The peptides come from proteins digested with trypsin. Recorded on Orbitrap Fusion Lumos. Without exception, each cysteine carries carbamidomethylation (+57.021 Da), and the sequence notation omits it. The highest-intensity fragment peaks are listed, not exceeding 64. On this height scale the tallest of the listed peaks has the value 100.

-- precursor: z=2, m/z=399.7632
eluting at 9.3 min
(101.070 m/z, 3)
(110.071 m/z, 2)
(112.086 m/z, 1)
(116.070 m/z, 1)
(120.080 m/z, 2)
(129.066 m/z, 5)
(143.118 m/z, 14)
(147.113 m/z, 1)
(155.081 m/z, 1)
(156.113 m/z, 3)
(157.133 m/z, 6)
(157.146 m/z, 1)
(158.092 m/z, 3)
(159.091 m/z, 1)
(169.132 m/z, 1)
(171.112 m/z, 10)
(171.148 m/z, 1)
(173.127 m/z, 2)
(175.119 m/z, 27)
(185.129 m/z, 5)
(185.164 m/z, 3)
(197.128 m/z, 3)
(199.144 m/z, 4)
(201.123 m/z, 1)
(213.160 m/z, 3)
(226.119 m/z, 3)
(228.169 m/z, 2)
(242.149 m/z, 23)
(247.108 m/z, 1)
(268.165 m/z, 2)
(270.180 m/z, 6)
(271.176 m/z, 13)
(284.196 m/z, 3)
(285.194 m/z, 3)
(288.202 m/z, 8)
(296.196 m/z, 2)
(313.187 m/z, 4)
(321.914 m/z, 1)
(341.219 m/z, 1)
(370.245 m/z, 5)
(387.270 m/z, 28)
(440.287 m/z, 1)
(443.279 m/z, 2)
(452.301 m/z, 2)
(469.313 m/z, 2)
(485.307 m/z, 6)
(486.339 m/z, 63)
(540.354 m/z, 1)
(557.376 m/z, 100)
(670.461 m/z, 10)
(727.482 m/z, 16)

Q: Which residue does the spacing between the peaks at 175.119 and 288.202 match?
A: Observed difference: 113.083. Matching residue: leucine or isoleucine (L/I). Residue mass: 113.084.

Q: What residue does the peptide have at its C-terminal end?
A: R = arginine.

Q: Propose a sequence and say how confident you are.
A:
- AGLAVVLR, 0.99

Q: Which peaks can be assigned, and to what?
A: {"y5": 557.38, "y4": 486.34, "y3": 387.27, "y1": 175.12, "b3": 242.15, "y7": 727.48, "internal GL-CO": 143.12, "y2-NH3": 271.18, "internal GL": 171.11, "y6": 670.46, "y2": 288.20, "internal AVV": 270.18, "internal LA-CO": 157.13, "internal LA": 185.13, "y3-NH3": 370.25, "b2": 129.07, "internal VV": 199.14, "b4": 313.19, "internal VL": 213.16, "y1-NH3": 158.09, "a4": 285.19, "internal VL-CO": 185.16, "a2": 101.07, "internal LAV": 284.20, "y4-NH3": 469.31, "internal VV-CO": 171.15, "internal GLAV": 341.22, "y5-NH3": 540.35, "imm. R-NH3": 112.09}

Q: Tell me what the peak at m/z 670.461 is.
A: The annotation at m/z 670.461 is y6, which stands for the last 6 residues (LAVVLR), charge 1+.

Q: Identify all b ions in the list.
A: b2, b3 and b4.

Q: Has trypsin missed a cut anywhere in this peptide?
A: No, none.